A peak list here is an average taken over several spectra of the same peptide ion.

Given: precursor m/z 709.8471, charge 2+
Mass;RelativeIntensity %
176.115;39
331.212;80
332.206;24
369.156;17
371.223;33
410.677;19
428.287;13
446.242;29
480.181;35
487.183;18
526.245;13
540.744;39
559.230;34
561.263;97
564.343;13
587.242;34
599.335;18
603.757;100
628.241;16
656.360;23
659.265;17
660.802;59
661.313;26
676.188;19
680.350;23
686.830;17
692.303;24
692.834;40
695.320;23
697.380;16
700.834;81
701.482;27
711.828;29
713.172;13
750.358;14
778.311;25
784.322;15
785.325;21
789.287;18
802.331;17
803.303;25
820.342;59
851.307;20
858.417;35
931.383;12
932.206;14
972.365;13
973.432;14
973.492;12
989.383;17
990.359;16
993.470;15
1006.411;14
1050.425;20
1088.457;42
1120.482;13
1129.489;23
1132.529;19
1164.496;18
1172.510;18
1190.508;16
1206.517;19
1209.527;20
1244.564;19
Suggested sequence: VLSLGEGSDDDRR, probability 99%
Modified residues: none | Theoretical neutral mass: 1417.6797 Da | Bonds covered: 8 of 12 | Order not fixed by the main ion series: V1-L2, S3-L4, G5-E6, S8-D9
Annotated peaks: y2+ = 331.212, int LSLG = 371.223, y7++ = 410.677, y3+ = 446.242, y4+ = 561.263, b6+ = 599.335, y11++ = 603.757, b7+ = 656.360, y5-NH3+ = 659.265, parent-H2O++ = 700.834, y7-H2O+ = 802.331, y7-NH3+ = 803.303, y7+ = 820.342, b9+ = 858.417, y8-H2O+ = 931.383, b10+ = 973.432, y9-NH3+ = 989.383, y9+ = 1006.411, b11+ = 1088.457, y11+ = 1206.517, b12+ = 1244.564

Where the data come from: Species: Zea mays. Fragmentation = CID.